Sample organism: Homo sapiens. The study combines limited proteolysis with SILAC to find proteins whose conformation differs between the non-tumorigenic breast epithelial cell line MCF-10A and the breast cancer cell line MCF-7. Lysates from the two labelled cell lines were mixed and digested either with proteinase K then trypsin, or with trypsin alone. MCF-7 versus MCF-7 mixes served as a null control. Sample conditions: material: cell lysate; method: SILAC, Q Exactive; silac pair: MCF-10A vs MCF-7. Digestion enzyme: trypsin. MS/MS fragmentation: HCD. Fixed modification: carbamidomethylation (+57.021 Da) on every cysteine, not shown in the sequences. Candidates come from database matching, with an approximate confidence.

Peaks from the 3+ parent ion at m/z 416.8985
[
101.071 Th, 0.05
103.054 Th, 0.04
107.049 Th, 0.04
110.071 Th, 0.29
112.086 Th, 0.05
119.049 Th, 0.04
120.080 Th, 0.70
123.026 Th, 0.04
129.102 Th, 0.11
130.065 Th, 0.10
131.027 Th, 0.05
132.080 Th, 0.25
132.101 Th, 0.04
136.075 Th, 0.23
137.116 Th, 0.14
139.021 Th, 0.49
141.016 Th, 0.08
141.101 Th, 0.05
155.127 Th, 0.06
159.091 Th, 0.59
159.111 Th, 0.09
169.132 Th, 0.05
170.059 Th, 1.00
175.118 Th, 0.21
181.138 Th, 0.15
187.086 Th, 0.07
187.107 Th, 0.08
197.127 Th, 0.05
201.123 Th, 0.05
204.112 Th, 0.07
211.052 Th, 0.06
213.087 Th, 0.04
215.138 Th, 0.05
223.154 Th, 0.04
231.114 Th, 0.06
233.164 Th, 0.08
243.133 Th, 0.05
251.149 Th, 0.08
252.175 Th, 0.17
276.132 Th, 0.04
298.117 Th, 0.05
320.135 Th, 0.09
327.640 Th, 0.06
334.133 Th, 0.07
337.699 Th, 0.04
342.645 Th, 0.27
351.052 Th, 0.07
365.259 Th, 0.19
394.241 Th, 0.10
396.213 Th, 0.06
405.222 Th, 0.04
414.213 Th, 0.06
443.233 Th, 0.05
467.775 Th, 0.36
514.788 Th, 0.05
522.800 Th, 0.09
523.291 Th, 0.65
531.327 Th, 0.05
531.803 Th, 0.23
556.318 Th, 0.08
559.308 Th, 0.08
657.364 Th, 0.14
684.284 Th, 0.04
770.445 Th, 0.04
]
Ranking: {"WQFLTLRER": 0.99}
Modifications: none; Molecular formula: C58H89N17O14; Monoisotopic mass: 1247.6775 Da; Matched intensity: 39%; Stretches of unproven order: T5-E8
Assigned peaks:
[
101.071 Th, 0.05 immonium Q
103.054 Th, 0.04 unassigned
107.049 Th, 0.04 unassigned
110.071 Th, 0.29 unassigned
112.086 Th, 0.05 immonium R-NH3
119.049 Th, 0.04 unassigned
120.080 Th, 0.70 immonium F
123.026 Th, 0.04 unassigned
129.102 Th, 0.11 unassigned
130.065 Th, 0.10 unassigned
131.027 Th, 0.05 unassigned
132.080 Th, 0.25 unassigned
132.101 Th, 0.04 unassigned
136.075 Th, 0.23 unassigned
137.116 Th, 0.14 unassigned
139.021 Th, 0.49 unassigned
141.016 Th, 0.08 unassigned
141.101 Th, 0.05 unassigned
155.127 Th, 0.06 unassigned
159.091 Th, 0.59 immonium W
159.111 Th, 0.09 unassigned
169.132 Th, 0.05 unassigned
170.059 Th, 1.00 unassigned
175.118 Th, 0.21 y1
181.138 Th, 0.15 unassigned
187.086 Th, 0.07 unassigned
187.107 Th, 0.08 unassigned
197.127 Th, 0.05 unassigned
201.123 Th, 0.05 unassigned
204.112 Th, 0.07 unassigned
211.052 Th, 0.06 unassigned
213.087 Th, 0.04 unassigned
215.138 Th, 0.05 unassigned
223.154 Th, 0.04 unassigned
231.114 Th, 0.06 unassigned
233.164 Th, 0.08 unassigned
243.133 Th, 0.05 unassigned
251.149 Th, 0.08 unassigned
252.175 Th, 0.17 unassigned
276.132 Th, 0.04 unassigned
298.117 Th, 0.05 b2-NH3
320.135 Th, 0.09 unassigned
327.640 Th, 0.06 unassigned
334.133 Th, 0.07 unassigned
337.699 Th, 0.04 y5^2
342.645 Th, 0.27 unassigned
351.052 Th, 0.07 unassigned
365.259 Th, 0.19 unassigned
394.241 Th, 0.10 y6^2
396.213 Th, 0.06 unassigned
405.222 Th, 0.04 unassigned
414.213 Th, 0.06 unassigned
443.233 Th, 0.05 y3-NH3
467.775 Th, 0.36 y7^2
514.788 Th, 0.05 unassigned
522.800 Th, 0.09 y8-H2O^2
523.291 Th, 0.65 y8-NH3^2
531.327 Th, 0.05 unassigned
531.803 Th, 0.23 y8^2
556.318 Th, 0.08 y4-NH3
559.308 Th, 0.08 unassigned
657.364 Th, 0.14 y5-NH3
684.284 Th, 0.04 unassigned
770.445 Th, 0.04 y6-NH3
]